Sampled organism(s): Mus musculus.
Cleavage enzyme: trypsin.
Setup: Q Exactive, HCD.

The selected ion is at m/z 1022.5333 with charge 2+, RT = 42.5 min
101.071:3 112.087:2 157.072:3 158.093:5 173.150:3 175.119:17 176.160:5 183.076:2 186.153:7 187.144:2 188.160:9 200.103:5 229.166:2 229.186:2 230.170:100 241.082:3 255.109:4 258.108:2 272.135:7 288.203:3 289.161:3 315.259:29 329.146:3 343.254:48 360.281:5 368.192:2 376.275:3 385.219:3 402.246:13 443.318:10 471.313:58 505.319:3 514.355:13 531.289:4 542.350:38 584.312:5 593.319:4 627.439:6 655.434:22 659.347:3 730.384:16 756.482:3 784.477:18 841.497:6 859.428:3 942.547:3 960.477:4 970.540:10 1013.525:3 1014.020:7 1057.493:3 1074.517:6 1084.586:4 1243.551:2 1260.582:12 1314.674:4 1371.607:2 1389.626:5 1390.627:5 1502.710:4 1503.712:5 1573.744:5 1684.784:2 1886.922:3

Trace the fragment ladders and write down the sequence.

A neutral mass of 2043.052 Da follows from the precursor at m/z 1022.5333 with charge 2+.

From the C-terminus, the y series, with water plus one proton (19.018) as its origin:
y1 175.119: +156.101 = R
y2 289.161: +114.042 = N
y3 402.246: +113.085 = L/I
y4 531.289: +129.043 = E
y5 659.347: +128.058 = Q
y6 730.384: +71.037 = A
y7 859.428: +129.044 = E
y8 960.477: +101.049 = T
y9 1074.517: +114.040 = N
y? 1260.582: +186.065 = a gap, perhaps W, or A + D, or E + G
y? 1389.626: +129.044 = E
y? 1502.710: +113.084 = L/I
y? 1573.744: +71.034 = A
Intact peptide (MH+) less the final y ion: 470.32 = a gap, perhaps L/I + Q, after taking off the terminal +229.16

b-ion ladder, read starting at the N-terminus, from a single proton (1.007):
b1 343.254: +342.247 = L/I with the terminal +229.16
b2 471.313: +128.059 = Q
b3 542.350: +71.037 = A
b4 655.434: +113.084 = L/I
b5 784.477: +129.043 = E
b6 841.497: +57.020 = G
b7 970.540: +129.043 = E
b8 1084.586: +114.046 = N
b10 1314.674: +230.088 = a gap, perhaps E + T

Assigned peptide [TMT6plex]-LQALEGENTEAQELNR, theoretical mass 2043.044 Da. The ladders do not distinguish L from I.

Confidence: 99%
Peak assignments:
m/z 101.071: immonium Q
m/z 112.087: immonium R-NH3
m/z 158.093: y1-NH3
m/z 175.119: y1
m/z 200.103: int QA
m/z 230.170: cleaved tag
m/z 258.108: int QE
m/z 272.135: y2-NH3
m/z 289.161: y2
m/z 315.259: a1
m/z 329.146: int EAQ
m/z 343.254: b1
m/z 385.219: y3-NH3
m/z 402.246: y3
m/z 443.318: a2
m/z 471.313: b2
m/z 514.355: a3
m/z 531.289: y4
m/z 542.350: b3
m/z 627.439: a4
m/z 655.434: b4
m/z 659.347: y5
m/z 730.384: y6
m/z 756.482: a5
m/z 784.477: b5
m/z 841.497: b6
m/z 859.428: y7
m/z 942.547: a7
m/z 960.477: y8
m/z 970.540: b7
m/z 1013.525: precursor-H2O^2
m/z 1014.020: precursor-NH3^2
m/z 1057.493: y9-NH3
m/z 1074.517: y9
m/z 1084.586: b8
m/z 1243.551: y11-NH3
m/z 1260.582: y11
m/z 1314.674: b10
m/z 1371.607: y12-H2O
m/z 1389.626: y12
m/z 1390.627: y12 13C
m/z 1502.710: y13
m/z 1503.712: y13 13C
m/z 1573.744: y14
m/z 1684.784: y15-NH3